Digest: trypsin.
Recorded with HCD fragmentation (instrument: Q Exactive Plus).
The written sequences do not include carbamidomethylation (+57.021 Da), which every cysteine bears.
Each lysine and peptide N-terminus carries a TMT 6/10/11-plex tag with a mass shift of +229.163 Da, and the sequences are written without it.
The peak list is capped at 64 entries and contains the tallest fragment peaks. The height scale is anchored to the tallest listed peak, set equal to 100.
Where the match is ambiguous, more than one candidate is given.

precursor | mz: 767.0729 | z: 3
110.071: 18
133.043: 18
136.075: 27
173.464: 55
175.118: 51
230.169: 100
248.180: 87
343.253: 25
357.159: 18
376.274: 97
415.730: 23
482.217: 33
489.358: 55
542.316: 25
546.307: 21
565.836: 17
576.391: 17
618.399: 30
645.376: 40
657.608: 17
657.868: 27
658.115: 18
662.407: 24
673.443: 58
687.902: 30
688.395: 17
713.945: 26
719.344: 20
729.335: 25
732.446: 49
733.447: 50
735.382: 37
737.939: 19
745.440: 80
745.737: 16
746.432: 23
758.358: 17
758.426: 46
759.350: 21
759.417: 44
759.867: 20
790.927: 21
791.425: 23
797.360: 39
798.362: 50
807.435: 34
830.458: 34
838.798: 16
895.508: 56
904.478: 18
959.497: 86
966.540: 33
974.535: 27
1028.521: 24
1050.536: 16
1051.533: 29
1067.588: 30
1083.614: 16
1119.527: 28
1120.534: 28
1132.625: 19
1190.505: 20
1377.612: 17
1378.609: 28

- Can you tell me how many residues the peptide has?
  Its length is 17 residues.

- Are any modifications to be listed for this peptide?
  No, none.

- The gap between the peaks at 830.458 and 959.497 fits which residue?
  For a gap of 129.039, the match is glutamate (E), with residue mass 129.043.

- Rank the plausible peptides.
  #1 SGATVNAECITAYNELK (near certain)

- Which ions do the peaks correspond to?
  m/z 376.274: y_1
m/z 489.358: y_2
m/z 618.399: y_3
m/z 732.446: y_4
m/z 895.508: y_5
m/z 966.540: y_6
m/z 1067.588: y_7
m/z 735.382: y_10 2+
m/z 546.307: b_4
m/z 645.376: b_5
m/z 759.417: b_6
m/z 830.458: b_7
m/z 959.497: b_8
m/z 1119.527: b_9
m/z 133.043: imm(C(cam))
m/z 136.075: imm(Y)
m/z 230.169: intact tag
m/z 1120.534: b_9 M+1

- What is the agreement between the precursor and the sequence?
  Against the calculated m/z of 767.0717, the error is +1.6 ppm.